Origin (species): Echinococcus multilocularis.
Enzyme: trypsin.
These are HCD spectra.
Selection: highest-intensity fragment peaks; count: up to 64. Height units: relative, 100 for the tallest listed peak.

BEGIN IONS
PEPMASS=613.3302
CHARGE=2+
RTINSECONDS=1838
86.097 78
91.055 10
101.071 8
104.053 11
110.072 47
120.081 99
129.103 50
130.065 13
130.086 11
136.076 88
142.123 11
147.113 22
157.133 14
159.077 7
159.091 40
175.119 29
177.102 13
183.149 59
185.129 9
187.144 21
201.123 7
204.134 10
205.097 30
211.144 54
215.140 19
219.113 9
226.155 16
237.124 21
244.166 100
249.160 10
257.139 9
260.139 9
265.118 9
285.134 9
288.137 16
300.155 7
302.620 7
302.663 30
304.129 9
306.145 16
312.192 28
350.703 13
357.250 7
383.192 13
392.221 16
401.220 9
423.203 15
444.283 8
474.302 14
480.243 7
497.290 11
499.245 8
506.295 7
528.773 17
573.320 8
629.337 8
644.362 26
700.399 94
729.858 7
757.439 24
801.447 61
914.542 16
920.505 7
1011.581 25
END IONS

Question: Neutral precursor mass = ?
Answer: 1224.646 Da, i.e. (m/z − 1.00728) × 2.

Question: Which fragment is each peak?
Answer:
ion	m/z
y1 +K	147.113
y2 +P	244.166
y3 +I	357.250
y4 +S	444.283
y5 +E	573.320
y6 +A	644.362
y7 +I	757.439
y8 +Y	920.505
b2 +FG	205.097
b3 +T	306.145
y1-H2O	129.103
y1-NH3	130.086
y2-H2O	226.155
b3-H2O	288.137
a2	177.102
imm L/I	86.097
imm F	120.081
imm Y	136.076

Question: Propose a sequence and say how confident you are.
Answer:
1) FGTYIAESIPK [firm, 99%]
Looks chimeric with: LTPLTPEVISR (2+, m/z 613.36): y1 175.119, b2 215.140, b3 312.192, y4 474.302, y6 700.399, y7 801.447, y9 1011.581